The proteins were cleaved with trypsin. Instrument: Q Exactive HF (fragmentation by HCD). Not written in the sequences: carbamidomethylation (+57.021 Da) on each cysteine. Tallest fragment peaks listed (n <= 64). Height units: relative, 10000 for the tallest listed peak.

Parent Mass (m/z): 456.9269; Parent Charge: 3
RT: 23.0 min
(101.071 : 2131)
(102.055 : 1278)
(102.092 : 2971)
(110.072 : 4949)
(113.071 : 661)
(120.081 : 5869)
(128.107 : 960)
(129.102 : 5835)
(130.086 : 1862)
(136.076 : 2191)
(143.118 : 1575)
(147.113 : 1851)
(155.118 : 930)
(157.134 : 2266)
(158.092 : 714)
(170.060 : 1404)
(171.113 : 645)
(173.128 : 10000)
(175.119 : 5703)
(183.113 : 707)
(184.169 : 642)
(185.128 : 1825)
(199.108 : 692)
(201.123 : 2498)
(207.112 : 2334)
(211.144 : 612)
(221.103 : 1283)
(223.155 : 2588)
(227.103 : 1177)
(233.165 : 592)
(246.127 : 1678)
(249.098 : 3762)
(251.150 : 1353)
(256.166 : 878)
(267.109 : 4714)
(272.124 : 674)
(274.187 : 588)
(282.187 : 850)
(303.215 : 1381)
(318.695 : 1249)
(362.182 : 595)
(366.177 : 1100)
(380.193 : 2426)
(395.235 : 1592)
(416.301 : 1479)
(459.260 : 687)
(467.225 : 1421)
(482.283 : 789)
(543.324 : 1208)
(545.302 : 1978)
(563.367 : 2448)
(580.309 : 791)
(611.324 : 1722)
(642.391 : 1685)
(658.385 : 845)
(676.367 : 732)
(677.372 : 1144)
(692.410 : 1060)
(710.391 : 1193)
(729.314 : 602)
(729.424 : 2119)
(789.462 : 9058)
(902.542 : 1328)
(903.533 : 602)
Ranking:
* TVEHIPEFIKR: confident, 99%
Modifications: none
Error: +2.0 ppm
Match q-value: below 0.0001
Measured neutral mass: 1367.759 Da
Order not shown by the fragments: T1-V2, E3-H4
Peaks accounted for: imm E at 102.055, imm H at 110.072, imm F at 120.081, y1-NH3 at 158.092, a2 at 173.128, y1 at 175.119, b2-H2O at 183.113, PE-CO internal at 199.108, b2 at 201.123, IP internal at 211.144, HI-CO internal at 223.155, PE internal at 227.103, EH-H2O internal at 249.098, HI internal at 251.150, EH internal at 267.109, y4²⁺ at 282.187, y2 at 303.215, EHI-H2O internal at 362.182, VEH internal at 366.177, EHI internal at 380.193, y6²⁺ at 395.235, y3 at 416.301, b4 at 467.225, y4 at 563.367, b5 at 580.309, y5 at 692.410, y6 at 789.462, y7 at 902.542